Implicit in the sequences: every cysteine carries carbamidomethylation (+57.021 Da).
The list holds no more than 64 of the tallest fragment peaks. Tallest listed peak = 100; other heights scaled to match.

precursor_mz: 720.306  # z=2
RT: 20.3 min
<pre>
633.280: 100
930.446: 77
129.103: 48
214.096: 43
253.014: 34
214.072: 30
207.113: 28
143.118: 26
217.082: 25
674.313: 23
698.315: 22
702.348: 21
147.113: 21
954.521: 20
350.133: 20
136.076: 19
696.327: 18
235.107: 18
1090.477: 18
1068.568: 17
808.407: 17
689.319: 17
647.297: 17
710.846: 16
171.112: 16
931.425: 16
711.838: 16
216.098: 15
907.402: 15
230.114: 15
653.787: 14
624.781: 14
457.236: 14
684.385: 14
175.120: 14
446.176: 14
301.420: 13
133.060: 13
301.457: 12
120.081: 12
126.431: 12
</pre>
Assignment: AYDCPTVPNCSR [85%]
Modified residues: only the fixed ones; Elemental formula: C58H90N18O21S2; Cleavages seen: 5 of 11; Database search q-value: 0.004; Protein: Ovomucoid (spink2.4, A0A0R4IN12); Position in protein: 18-29; Organism: Danio rerio; Precursor neutral mass: 1438.597 Da; Cleavage: one end was not made by the enzyme; Order not fixed by the main ion series: A1-Y2, P5-V7, P8-S11
Identified fragments:
175.120 → y1
633.280 → y5
930.446 → y8
1090.477 → y9
235.107 → b2
350.133 → b3
207.113 → a2
136.076 → imm Y

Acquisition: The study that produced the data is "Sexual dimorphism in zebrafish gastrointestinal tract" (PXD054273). This one is from Danio rerio. The sample: material: gastrointestinal tract. The protein sample was treated with trypsin for digestion. Fragment spectra were generated by HCD and measured on Q Exactive HF.